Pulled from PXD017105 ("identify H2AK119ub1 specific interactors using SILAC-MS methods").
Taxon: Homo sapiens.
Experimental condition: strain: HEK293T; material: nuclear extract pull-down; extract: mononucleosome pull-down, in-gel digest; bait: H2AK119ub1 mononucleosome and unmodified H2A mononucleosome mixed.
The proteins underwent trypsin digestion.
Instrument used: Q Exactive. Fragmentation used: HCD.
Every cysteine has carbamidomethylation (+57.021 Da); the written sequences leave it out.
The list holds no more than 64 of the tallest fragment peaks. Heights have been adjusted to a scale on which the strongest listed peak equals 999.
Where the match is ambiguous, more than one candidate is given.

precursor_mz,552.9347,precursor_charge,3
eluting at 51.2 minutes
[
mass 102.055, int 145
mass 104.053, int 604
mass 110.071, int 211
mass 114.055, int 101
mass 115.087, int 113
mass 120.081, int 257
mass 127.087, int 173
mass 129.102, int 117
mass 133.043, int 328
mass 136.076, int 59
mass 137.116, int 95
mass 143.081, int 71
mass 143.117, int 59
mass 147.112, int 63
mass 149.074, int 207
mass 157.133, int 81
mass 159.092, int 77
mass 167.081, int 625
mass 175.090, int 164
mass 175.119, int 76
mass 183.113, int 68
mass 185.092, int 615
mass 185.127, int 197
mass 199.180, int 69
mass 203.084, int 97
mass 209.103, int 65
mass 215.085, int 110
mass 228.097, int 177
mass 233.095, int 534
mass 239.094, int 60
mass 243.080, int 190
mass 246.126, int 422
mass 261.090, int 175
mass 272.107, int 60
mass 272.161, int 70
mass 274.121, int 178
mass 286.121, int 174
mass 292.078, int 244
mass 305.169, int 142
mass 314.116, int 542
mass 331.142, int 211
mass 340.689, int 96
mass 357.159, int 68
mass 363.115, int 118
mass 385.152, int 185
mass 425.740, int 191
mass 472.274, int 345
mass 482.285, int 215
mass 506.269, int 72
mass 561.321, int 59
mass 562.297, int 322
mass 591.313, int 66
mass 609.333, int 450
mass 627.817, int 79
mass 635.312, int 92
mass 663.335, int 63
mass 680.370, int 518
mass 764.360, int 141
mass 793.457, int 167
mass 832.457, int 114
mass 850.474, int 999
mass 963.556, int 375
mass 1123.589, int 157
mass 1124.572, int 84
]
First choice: EMAAMCLGLAHSLSR[+10.0083] 0.99
PTMs: a heavy SILAC label on R15 | Molecular formula: C61[13C]6H115N17[15N]4O21S3 | Precursor error: +0.1 ppm | Share of listed intensity explained: 70% | Cleavages seen: 12 of 14 | Taxon: Homo sapiens | Precursor neutral mass: 1655.782 Da
Assignments:
102.055 a1
104.053 imm. M
110.071 imm. H
115.087 AA-CO internal
133.043 imm. C(cam)
143.081 AA internal
175.090 MA-CO internal
185.127 y1
203.084 MA internal
209.103 AH internal
233.095 a2
243.080 b2-H2O
246.126 CL-CO internal
261.090 b2
272.161 y2
274.121 CL internal
292.078 MC internal
305.169 y5²⁺
314.116 b3-H2O
331.142 CLG internal
340.689 y6²⁺
363.115 AMC internal
385.152 b4-H2O
425.740 y8²⁺
472.274 y4
482.285 y9²⁺
562.297 y10²⁺
609.333 y5
627.817 y11²⁺
663.335 y12²⁺
680.370 y6
793.457 y7
832.457 y8-H2O
850.474 y8
963.556 y9
1123.589 y10